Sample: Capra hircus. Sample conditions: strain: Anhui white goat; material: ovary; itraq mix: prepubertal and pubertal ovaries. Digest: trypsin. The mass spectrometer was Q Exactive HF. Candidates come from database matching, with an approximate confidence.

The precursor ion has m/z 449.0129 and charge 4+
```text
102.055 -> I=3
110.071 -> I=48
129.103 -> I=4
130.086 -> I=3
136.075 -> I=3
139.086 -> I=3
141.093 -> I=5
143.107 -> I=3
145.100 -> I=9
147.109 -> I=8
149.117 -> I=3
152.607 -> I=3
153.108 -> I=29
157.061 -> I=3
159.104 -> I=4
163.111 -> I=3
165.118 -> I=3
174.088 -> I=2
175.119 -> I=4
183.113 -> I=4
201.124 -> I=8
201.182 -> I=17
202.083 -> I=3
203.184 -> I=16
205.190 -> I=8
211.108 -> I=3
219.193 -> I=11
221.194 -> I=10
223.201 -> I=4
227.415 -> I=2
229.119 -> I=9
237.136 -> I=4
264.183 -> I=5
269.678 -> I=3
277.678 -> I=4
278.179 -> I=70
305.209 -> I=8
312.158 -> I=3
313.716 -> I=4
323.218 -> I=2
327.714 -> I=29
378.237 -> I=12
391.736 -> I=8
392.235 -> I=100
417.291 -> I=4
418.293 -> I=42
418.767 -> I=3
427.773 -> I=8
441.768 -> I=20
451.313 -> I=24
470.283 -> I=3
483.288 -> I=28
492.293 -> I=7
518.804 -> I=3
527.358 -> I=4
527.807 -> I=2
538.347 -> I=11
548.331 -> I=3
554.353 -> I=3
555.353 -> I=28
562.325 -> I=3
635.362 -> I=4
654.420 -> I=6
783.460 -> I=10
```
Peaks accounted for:
* 451.31 = y1
* 538.35 = y2
* 269.68 = y2²⁺
* 418.29 = b1
* 555.35 = b2
* 278.18 = b2²⁺
* 654.42 = b3
* 327.71 = b3²⁺
* 783.46 = b4
* 392.24 = b4²⁺
* 441.77 = b5²⁺
* 492.29 = b6²⁺
* 527.81 = b7²⁺
* 635.36 = y3-NH3
* 483.29 = b6-H2O²⁺
* 518.80 = b7-H2O²⁺
* 562.33 = b8-H2O²⁺
* 527.36 = a2
* 174.09 = internal SN-CO
* 183.11 = internal VT-H2O
* 201.12 = internal VT
* 202.08 = internal SN
* 211.11 = internal VE-H2O
* 229.12 = internal VE
* 102.06 = imm. E
* 110.07 = imm. H
* 305.21 = whole tag
Suggested sequence: [+304.2054]-LHVEVTASNSK[+304.2054], 99%
PTMs: an iTRAQ 8-plex tag on the N-terminus and an iTRAQ 8-plex tag on K11
Theoretical neutral mass: 1792.0304 Da
Precursor mass error: -4.4 ppm
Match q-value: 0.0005